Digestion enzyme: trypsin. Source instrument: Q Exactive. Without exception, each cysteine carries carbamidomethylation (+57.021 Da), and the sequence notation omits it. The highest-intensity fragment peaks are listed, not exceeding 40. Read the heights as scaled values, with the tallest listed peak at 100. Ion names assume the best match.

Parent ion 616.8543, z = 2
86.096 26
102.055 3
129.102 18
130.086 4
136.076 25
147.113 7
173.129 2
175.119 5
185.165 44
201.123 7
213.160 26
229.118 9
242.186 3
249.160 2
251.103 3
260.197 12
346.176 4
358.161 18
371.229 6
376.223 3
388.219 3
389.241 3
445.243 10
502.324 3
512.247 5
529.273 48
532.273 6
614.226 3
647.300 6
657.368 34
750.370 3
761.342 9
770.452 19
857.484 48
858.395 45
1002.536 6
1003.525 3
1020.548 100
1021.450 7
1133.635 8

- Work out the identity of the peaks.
  175.119 [y1 +R] | 529.273 [y4 +PQE] | 657.368 [y5 +K] | 770.452 [y6 +I] | 857.484 [y7 +S] | 1020.548 [y8 +Y] | 1133.635 [y9 +I] | 213.160 [b2 +VI] | 376.223 [b3 +Y] | 512.247 [y4-NH3] | 1002.536 [y8-H2O] | 1003.525 [y8-NH3] | 445.243 [b4-H2O] | 185.165 [a2] | 173.129 [int SI-CO] | 201.123 [int SI] | 242.186 [int IK] | 251.103 [int YS] | 86.096 [immonium L/I] | 102.055 [immonium E] | 136.076 [immonium Y]

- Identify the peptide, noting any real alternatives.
  VIYSIKPQER
Estimated confidence: high
Probable second peptide in the scan: VLYPNDSGPSGK/2 at m/z 617.31, with 147.113 [y1] | 388.219 [y4] | 532.273 [y6] | 647.300 [y7] | 761.342 [y8] | 858.395 [y9]